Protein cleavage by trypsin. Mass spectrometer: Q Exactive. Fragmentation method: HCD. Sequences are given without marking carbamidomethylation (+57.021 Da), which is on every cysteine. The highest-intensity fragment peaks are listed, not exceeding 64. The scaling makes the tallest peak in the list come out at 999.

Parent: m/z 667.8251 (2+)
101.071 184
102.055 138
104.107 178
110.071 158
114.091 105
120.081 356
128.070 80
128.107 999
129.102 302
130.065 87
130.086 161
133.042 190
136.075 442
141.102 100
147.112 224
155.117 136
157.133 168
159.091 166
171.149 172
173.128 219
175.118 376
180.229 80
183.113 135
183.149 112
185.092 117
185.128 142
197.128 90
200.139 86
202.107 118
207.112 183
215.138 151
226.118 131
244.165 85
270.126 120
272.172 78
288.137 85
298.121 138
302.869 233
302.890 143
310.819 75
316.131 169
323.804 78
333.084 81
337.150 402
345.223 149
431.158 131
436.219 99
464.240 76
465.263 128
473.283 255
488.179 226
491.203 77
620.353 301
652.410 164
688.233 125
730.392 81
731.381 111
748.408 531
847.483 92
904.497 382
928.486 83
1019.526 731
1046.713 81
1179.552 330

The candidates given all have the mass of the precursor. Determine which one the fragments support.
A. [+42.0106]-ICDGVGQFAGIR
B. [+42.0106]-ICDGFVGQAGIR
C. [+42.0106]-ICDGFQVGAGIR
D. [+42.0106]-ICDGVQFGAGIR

Choice D ([+42.0106]-ICDGVQFGAGIR).

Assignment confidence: probable
Fragment annotation: 175.118 y1+ | 345.223 y3+ | 473.283 y5+ | 620.353 y6+ | 748.408 y7+ | 847.483 y8+ | 904.497 y9+ | 1019.526 y10+ | 1179.552 y11+ | 316.131 b2+ | 431.158 b3+ | 488.179 b4+ | 731.381 y7-NH3+ | 298.121 b2-H2O+ | 128.107 a1+ | 288.137 a2+ | 333.084 int. CDG | 101.071 Imm-Q | 120.081 Imm-F | 133.042 Imm-C(cam)